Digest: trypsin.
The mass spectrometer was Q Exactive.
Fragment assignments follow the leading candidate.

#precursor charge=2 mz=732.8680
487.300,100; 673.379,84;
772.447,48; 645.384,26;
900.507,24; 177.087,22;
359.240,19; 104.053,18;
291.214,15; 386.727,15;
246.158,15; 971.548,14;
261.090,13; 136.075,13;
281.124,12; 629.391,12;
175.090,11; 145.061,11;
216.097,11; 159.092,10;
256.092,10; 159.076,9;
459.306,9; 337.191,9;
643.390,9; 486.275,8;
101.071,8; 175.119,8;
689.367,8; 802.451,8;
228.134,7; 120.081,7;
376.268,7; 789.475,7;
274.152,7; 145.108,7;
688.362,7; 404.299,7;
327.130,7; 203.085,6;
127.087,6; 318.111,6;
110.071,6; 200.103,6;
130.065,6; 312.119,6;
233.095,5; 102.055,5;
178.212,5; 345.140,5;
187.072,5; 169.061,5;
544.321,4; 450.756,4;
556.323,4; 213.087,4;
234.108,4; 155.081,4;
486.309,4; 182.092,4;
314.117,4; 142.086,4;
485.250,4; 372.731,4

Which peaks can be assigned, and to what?
101.07: Q immonium
102.06: E immonium
104.05: M immonium
145.06: int. GS
145.11: tag ion
159.08: y2-H2O
159.09: W immonium
169.06: int. EG-H2O
175.09: int. AM-CO
177.09: y2
187.07: int. EG
200.10: int. QA
203.09: int. AM
216.10: y3-H2O
228.13: int. VQ
233.10: int. ME-CO
234.11: y3
246.16: b1
261.09: int. ME
318.11: int. MEG
345.14: y4-H2O
359.24: b2
459.31: a3
485.25: int. WVQA
487.30: b3
645.38: a4
673.38: b4
772.45: b5
900.51: b6
971.55: b7

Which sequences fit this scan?
[iTRAQ4plex]-TIQWVQAMEGSA (prob. 99%)

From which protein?
3 beta-hydroxysteroid dehydrogenase type 7 (Hsd3b7, Q9EQC1), residues 357 to 368.

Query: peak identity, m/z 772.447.
Identity of m/z 772.447: b5 - the first 5 residues (TIQWV), charge 1+.